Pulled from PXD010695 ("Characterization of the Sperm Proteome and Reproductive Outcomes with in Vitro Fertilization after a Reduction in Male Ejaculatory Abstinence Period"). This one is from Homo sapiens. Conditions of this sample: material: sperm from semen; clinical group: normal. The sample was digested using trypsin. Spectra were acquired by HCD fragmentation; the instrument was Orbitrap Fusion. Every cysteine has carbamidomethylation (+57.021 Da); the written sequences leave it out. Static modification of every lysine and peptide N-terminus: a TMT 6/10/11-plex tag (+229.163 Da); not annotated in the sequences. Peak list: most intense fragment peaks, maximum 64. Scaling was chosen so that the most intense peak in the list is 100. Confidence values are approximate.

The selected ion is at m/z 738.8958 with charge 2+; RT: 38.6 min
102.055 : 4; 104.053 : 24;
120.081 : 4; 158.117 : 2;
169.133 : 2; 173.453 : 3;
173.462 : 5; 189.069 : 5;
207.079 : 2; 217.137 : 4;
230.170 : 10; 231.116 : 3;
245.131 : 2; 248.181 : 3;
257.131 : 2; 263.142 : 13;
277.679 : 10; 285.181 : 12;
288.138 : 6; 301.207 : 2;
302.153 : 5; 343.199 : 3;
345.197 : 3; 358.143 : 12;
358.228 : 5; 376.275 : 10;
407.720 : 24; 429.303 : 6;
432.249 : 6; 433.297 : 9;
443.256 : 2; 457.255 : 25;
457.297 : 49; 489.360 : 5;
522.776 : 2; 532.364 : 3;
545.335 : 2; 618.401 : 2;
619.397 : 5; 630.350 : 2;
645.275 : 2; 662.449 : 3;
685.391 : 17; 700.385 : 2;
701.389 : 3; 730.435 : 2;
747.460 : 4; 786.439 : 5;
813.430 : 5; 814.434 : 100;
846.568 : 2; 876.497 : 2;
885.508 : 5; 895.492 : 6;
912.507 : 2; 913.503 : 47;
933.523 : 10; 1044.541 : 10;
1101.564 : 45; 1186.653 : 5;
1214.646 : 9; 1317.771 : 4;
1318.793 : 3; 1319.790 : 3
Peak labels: 263.142 y(2) +ML, 301.207 b(1) +A, 358.228 b(2) +G, 457.297 b(3) +V, 685.391 b(5) +PM, 814.434 b(6) +E, 913.503 b(7) +V, 1044.541 b(8) +M, 1101.564 b(9) +G, 1214.646 b(10) +L, 245.131 y(2)-H2O, 895.492 b(7)-H2O, 429.303 a(3), 786.439 a(6), 885.508 a(7), 1186.653 a(10), 189.069 internal MG, 231.116 internal VM, 288.138 internal VMG, 302.153 internal MGL, 358.143 internal PME, 645.275 internal PMEVMG, 102.055 E immonium, 104.053 M immonium, 230.170 whole tag
Interpretation: AGVPMEVMGLML
Reliability: 0.99
Modifications: only the fixed ones | Theoretical neutral mass: 1475.7753 Da | Precursor mass error: +1.2 ppm | Intensity explained: 67% | Bond coverage: 9 of 11 | Observed mass: 1475.777 Da | Stretches of unproven order: P4-M5, M11-L12